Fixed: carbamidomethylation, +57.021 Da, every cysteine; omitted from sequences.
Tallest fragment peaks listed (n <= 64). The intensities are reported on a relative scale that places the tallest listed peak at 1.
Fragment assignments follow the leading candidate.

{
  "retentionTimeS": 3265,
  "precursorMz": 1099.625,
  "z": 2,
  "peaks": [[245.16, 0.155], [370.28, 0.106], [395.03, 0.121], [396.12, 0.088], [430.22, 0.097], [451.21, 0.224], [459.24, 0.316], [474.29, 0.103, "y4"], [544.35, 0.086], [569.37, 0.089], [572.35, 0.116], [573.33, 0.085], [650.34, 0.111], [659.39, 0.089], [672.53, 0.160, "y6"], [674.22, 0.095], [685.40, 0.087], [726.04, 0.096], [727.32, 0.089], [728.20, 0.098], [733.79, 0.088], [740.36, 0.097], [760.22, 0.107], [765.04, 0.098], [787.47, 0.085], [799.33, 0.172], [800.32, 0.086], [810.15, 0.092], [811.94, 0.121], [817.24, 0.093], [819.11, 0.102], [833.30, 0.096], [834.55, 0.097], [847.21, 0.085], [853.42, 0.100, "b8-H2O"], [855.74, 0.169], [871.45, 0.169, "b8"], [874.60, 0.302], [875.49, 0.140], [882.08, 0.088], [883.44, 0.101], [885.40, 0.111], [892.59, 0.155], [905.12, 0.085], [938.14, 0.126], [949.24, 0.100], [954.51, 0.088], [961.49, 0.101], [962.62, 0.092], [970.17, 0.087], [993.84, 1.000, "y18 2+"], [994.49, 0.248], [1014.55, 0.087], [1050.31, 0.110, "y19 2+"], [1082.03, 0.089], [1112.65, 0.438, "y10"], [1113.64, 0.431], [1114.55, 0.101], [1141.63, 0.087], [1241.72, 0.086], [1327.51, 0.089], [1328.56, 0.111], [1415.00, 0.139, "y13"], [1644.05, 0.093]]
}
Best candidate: VLPFVDISSKPQQSPTTLLK (prob. 0.90)
Mods: none | Theoretical neutral mass: 2197.2358 Da | Explained intensity: 25% | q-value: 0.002 | Neutral mass: 2197.235 Da | Residues the ladder does not order: P3-I7, S9-K10, P11-S14, P15-T16, T17-K20

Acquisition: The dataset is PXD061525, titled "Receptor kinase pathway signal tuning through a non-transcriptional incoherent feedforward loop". Sample species: Arabidopsis thaliana. Conditions of this sample: treatment: CLE45 peptide; material: roots; dose: 20 nM; time: 3 h treatment; extract: anti-GFP immunoprecipitate, gel lane 15-250 kDa. For digestion, trypsin was used. Acquired on Orbitrap Fusion. Fragment masses are of low resolution, good to about 0.5 m/z.